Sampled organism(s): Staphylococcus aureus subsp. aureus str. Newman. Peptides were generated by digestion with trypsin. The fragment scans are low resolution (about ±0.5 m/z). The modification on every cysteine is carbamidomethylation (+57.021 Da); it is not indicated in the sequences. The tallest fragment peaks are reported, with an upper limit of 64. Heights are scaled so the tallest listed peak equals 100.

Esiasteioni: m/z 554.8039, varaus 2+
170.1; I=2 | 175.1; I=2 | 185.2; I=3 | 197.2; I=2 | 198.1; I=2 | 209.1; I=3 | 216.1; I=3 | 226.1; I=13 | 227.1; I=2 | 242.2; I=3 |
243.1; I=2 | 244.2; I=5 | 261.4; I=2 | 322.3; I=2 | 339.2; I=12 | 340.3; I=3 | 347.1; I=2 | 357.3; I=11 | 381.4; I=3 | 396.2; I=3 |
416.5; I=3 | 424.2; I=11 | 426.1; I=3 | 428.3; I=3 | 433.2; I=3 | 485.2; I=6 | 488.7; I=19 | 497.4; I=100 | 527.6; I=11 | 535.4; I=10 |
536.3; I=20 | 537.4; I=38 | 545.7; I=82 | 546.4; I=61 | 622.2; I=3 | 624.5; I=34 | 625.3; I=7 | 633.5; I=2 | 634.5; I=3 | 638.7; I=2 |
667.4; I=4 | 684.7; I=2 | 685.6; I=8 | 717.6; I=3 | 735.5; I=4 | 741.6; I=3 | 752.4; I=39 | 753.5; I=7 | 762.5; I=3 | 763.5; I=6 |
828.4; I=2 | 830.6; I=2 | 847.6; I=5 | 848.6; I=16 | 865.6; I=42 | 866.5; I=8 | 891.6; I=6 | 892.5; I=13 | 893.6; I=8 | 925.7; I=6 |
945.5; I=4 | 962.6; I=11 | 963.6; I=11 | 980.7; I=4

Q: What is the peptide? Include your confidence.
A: DKLKAEYNK (99%)

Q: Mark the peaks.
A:
ion	m/z
a2	216.1
b2-H2O	226.1
y2	261.4
b3-H2O	339.2
b3	357.3
y3	424.2
y8^2+	497.4
y4-H2O	535.4
y4-NH3	536.3
p-H2O^2+	545.7
y5	624.5
y5 iso1	625.3
b6-H2O	667.4
b6	685.6
y6-NH3	735.5
y6	752.4
y6 iso1	753.5
b7-H2O	830.6
y7-H2O	847.6
b7	848.6
y7	865.6
y7 iso1	866.5
b8-NH3	945.5
b8	962.6

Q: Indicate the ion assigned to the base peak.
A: Ion y8^2+ is the peak at m/z 497.4: the last 8 residues (KLKAEYNK), charge 2+.

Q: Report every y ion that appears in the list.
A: y2, y3, y5, y6, y7 and y8.